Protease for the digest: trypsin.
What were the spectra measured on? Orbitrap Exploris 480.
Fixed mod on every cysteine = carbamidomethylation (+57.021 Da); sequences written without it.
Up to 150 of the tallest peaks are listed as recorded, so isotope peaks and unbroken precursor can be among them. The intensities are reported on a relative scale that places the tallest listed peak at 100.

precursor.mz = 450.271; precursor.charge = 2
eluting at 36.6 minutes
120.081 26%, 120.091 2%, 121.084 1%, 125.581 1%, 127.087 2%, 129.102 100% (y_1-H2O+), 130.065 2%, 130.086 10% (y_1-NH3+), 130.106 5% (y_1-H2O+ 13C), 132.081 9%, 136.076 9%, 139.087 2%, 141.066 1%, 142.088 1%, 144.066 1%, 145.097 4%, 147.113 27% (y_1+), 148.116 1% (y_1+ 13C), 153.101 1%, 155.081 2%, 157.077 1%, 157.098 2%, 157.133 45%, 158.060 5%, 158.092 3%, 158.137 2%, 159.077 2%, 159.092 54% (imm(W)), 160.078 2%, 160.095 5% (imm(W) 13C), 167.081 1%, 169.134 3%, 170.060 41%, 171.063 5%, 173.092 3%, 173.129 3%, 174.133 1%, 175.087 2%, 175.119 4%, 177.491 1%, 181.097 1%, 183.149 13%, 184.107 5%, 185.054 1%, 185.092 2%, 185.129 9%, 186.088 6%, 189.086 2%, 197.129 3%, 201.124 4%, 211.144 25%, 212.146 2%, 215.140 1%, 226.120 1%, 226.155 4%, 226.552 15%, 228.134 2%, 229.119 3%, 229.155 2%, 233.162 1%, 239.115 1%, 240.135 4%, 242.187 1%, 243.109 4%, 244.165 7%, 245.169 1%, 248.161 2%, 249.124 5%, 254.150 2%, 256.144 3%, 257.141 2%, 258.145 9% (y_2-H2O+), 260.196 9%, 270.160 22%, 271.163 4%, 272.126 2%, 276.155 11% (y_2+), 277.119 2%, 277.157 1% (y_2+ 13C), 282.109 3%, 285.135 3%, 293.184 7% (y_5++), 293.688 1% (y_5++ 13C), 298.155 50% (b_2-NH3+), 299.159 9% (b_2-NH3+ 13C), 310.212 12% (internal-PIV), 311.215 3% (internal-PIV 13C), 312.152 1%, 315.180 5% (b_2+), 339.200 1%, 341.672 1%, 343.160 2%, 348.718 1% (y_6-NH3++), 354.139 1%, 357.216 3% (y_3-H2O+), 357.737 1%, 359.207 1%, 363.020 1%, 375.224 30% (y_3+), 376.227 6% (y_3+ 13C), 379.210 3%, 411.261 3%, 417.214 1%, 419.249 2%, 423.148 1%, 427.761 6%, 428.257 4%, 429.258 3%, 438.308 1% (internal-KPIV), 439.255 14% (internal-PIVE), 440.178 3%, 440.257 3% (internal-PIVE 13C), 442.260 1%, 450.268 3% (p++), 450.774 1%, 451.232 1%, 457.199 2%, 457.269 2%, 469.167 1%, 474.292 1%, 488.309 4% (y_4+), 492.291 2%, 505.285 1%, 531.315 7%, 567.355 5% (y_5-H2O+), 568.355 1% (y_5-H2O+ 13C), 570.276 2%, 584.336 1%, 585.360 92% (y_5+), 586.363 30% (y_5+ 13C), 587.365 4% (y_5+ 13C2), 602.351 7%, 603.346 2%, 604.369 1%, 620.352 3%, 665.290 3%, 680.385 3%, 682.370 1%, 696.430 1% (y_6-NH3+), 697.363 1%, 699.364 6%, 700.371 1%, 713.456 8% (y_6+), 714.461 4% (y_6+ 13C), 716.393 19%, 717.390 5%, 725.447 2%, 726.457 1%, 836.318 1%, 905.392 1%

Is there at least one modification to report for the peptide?
The answer is no.

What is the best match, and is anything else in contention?
WKPIVEK
Certainty: 99%

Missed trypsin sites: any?
There are none.